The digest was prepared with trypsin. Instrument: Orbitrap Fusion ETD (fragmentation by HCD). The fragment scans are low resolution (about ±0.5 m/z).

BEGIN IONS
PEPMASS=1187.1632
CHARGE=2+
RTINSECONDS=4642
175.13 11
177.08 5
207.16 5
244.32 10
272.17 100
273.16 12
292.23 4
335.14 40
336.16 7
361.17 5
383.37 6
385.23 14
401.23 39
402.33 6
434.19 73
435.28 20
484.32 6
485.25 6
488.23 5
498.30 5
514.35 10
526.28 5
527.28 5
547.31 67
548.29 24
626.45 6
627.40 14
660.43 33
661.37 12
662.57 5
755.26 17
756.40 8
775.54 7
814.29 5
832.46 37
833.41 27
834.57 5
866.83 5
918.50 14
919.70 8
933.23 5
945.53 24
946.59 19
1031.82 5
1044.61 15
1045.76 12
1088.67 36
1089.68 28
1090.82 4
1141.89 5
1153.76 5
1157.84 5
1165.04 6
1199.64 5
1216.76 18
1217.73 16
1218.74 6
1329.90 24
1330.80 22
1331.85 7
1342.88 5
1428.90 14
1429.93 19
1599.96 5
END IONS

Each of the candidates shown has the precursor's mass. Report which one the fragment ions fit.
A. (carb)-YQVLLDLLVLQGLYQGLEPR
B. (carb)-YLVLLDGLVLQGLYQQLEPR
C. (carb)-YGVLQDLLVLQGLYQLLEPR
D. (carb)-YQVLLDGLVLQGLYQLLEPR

D - (carb)-YQVLLDGLVLQGLYQLLEPR. Matched b and y ions stand at 10 for A, 6 for B, 18 for C and 23 for D.

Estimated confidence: 90%
Peak labels: 175.13 [y_1], 272.17 [y_2], 401.23 [y_3], 514.35 [y_4], 627.40 [y_5], 918.50 [y_7], 1088.67 [y_9], 1216.76 [y_10], 1329.90 [y_11], 1428.90 [y_12], 207.16 [b_1], 335.14 [b_2], 434.19 [b_3], 547.31 [b_4], 660.43 [b_5], 775.54 [b_6], 832.46 [b_7], 945.53 [b_8], 1044.61 [b_9], 1157.84 [b_10], 1342.88 [b_12], 383.37 [y_3-H2O], 1199.64 [y_10-NH3], 814.29 [b_7-H2O], 402.33 [y_3 13C], 435.28 [b_3 13C], 548.29 [b_4 13C], 661.37 [b_5 13C], 1045.76 [b_9 13C], 1089.68 [y_9 13C], 1217.73 [y_10 13C], 1330.80 [y_11 13C]